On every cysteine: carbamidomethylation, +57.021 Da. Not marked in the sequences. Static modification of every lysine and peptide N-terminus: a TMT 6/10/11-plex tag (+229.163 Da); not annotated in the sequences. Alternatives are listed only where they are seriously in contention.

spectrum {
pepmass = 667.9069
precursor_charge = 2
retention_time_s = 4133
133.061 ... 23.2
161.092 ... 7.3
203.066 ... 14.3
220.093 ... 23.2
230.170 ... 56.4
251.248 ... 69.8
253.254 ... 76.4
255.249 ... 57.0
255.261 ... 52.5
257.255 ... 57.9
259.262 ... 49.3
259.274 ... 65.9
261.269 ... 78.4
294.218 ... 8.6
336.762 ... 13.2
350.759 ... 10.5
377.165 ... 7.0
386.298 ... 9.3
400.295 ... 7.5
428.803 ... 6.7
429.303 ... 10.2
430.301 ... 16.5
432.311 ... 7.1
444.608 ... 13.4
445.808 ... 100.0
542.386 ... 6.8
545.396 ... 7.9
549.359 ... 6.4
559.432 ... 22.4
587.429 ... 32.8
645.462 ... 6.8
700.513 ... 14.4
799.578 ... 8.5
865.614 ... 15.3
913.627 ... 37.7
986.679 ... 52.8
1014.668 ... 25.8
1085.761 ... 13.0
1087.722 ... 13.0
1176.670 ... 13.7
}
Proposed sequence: KIVGGTTSN 0.99
Monoisotopic mass: 1333.7971 Da; Bonds covered: 8 of 8; Protein match: Hemicentin (MGAL_10B047027, A0A8B6FU41); Protein's organism: Mytilus galloprovincialis; Precursor neutral mass: 1333.799 Da; Specificity: one end was not made by the enzyme
Fragment ions: 133.061 y1, 203.066 y2-NH3, 220.093 y2, 230.170 whole tag, 428.803 b4 2+, 549.359 b7-H2O 2+, 559.432 a1, 587.429 b1, 700.513 b2, 799.578 b3, 913.627 b5, 986.679 a6, 1014.668 b6

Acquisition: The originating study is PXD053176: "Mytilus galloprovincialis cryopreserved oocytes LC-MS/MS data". Species sampled: Mytilus galloprovincialis. Digestion enzyme: trypsin. Which instrument? LTQ Orbitrap Elite.